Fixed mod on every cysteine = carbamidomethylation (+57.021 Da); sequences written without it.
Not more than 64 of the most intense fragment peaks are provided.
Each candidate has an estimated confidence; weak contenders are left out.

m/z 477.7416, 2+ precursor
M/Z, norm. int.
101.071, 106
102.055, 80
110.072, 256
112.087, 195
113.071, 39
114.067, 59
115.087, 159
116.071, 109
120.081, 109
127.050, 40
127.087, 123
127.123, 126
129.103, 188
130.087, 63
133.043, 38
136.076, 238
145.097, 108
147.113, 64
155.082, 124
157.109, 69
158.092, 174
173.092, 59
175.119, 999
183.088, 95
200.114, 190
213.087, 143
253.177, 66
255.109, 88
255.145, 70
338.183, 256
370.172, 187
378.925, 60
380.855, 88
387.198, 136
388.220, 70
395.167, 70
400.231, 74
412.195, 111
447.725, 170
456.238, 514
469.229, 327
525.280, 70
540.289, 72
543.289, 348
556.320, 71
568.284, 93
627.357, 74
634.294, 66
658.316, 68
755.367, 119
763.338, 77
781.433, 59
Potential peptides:
- [+43.0058]-RPDGVPDR	probable, 90%
PTMs: carbamylation on the N-terminus
Formula: C38H63N15O14
Theoretical neutral mass: 953.4679 Da
Intensity explained: 47%
Bonds covered: 5 of 7
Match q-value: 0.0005
Observed mass: 953.469 Da
Residues whose order the peaks leave open: G4-V5, P6-D7
Fragment annotation: {"imm(R-NH3)": 112.087, "y1-H2O": 157.109, "y1-NH3": 158.092, "y1": 175.119, "b1": 200.114, "PD internal": 213.087, "y3-NH3": 370.172, "y3": 387.198, "b3-NH3": 395.167, "b3": 412.195, "parent-NH3²⁺": 469.229, "y5-H2O": 525.280, "a5": 540.289, "y5": 543.289, "b5": 568.284, "y6": 658.316, "y7": 755.367, "b7-NH3": 763.338}

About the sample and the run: This sample is of Rattus norvegicus origin. Enzyme used for proteolysis: trypsin.